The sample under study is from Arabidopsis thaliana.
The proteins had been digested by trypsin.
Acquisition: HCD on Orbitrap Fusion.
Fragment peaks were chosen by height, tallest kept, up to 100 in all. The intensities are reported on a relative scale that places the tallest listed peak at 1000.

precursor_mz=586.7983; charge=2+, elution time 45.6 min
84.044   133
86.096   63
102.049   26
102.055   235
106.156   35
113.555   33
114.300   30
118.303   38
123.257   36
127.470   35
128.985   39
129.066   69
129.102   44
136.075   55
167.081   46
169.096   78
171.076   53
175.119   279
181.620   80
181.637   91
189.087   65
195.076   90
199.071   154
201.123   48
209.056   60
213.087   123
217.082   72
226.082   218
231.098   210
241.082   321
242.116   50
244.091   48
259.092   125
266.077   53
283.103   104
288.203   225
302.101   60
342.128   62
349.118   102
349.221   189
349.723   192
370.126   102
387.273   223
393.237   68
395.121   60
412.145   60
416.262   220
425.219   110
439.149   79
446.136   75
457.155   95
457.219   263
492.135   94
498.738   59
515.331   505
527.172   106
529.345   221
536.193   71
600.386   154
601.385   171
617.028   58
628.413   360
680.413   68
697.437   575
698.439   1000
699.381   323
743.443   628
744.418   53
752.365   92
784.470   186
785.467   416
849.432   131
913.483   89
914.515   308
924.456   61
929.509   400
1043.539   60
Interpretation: ENGEDLQVLR
Reliability: possible
Competing matches: ENGEDIQVLR (possible)
Leucine and isoleucine cannot be told apart here.
Precursor neutral mass: 1171.582 Da
What each peak is (top candidate): y1 at 175.119 | y2 at 288.203 | y3 at 387.273 | y4 at 515.331 | y5 at 628.413 | y6 at 743.443 | y8 at 929.509 | y9 at 1043.539 | b2 at 244.091 | b2-H2O at 226.082 | b3-H2O at 283.103 | b4-H2O at 412.145 | b5-H2O at 527.172 | a1 at 102.055 | int(GED) at 302.101 | imm. E-H2O at 84.044 | imm. L/I at 86.096
Likely interfering peptide: EEESPALGAIR (2+, m/z 586.30): b2 at 259.092 | y4 at 416.262 | y5 at 529.345 | y6 at 600.386 | y7 at 697.437 | y8 at 784.470